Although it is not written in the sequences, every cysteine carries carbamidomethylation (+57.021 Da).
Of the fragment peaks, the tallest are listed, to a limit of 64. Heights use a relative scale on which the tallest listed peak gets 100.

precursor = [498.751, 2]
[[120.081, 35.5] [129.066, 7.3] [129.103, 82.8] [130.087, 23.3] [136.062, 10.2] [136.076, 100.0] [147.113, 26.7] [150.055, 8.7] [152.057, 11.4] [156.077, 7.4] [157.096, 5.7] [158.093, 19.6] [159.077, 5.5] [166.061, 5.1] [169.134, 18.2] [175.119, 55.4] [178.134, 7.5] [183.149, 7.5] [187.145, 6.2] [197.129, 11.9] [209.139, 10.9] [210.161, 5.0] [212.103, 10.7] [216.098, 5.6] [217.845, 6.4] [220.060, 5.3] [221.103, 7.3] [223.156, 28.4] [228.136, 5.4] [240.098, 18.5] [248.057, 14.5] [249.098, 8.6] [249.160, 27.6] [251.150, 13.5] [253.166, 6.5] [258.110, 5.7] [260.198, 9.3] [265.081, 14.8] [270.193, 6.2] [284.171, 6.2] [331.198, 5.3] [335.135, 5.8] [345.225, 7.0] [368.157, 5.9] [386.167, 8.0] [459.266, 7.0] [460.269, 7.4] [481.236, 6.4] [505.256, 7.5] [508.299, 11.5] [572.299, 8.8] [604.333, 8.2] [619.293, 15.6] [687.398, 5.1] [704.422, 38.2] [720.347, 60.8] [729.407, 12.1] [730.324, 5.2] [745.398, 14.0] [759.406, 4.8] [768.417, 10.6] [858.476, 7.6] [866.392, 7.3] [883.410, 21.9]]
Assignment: IYTNCAVR (99%)
Modifications: only the fixed ones
Elemental formula: C42H69N13O13S
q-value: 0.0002
From protein: Amino acid deaminase (aad, B4EZ74)
Residues: 221-228
Organism: Proteus mirabilis
Neutral mass: 995.487 Da
Order not fixed by the main ion series: A6-V7
Annotated peaks:
136.08: imm. Y
158.09: y(1)-NH3
175.12: y(1)
249.16: a(2)
345.23: y(3)
505.26: y(4)
619.29: y(5)
720.35: y(6)
866.39: y(7)-NH3
883.41: y(7)

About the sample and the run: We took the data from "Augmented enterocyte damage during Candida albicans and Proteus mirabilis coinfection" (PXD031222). Species listed for the study: Candida albicans and Proteus mirabilis HI4320. The sample: strain: HI4320; medium: KBM cell culture medium; treatment: none (unconditioned medium); time: 5 h. Digestion protease: trypsin. Measured on Q Exactive HF.